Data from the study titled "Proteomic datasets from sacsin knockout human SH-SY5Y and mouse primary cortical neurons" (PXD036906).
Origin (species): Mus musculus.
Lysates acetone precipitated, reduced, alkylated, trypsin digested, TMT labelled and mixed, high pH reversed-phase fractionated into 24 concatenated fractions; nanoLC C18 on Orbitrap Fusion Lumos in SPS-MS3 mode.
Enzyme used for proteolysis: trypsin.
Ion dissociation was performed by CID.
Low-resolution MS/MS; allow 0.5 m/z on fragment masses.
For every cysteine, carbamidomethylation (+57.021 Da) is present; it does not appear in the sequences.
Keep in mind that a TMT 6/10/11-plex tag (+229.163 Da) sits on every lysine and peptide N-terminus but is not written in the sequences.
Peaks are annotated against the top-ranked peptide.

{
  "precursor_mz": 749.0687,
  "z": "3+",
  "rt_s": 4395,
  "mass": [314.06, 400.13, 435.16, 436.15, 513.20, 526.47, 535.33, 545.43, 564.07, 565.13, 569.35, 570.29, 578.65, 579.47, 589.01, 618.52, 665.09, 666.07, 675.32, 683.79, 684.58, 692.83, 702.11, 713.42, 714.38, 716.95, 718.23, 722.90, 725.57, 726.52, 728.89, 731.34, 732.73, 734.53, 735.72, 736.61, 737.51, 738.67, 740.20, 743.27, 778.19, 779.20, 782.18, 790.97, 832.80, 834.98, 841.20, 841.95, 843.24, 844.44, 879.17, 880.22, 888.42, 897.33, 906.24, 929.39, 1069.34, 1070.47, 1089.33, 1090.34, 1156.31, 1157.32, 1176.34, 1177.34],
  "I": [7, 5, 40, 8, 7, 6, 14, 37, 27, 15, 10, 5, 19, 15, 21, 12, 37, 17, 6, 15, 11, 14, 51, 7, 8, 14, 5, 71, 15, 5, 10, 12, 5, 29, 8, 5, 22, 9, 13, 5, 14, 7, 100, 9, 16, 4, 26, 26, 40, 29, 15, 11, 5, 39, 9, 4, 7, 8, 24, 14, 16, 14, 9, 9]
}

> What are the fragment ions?
y3 +PYR (435.16) | y4 +E (564.07) | y5 +T (665.09) | y6 +I (778.19) | y7 +T (879.17) | y9 +PI (1089.33) | y9^2 (545.43) | y10 +S (1176.34) | y10^2 (589.01) | y12^2 +PE (702.11) | b2 +AV (400.13) | b3 +L (513.20) | b6 +ESN (843.24) | b8 +PE (1069.34) | b9 +S (1156.31) | b9^2 (578.65) | b11^2 +PI (683.79) | b12^2 +T (734.53) | b13^2 +I (790.97) | b14^2 +T (841.20) | b15^2 +E (906.24) | y12-H2O^2 (692.83) | y3 13C (436.15) | y5 13C (666.07) | y6 13C (779.20) | y7 13C (880.22) | y9 13C (1090.34) | b9 13C (1157.32)

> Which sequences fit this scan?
{"AVLESNPESPITITEPYR": 0.99}

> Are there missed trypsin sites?
Zero.

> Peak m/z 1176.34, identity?
Identity of m/z 1176.34: y10 - the last 10 residues (SPITITEPYR), charge 1+.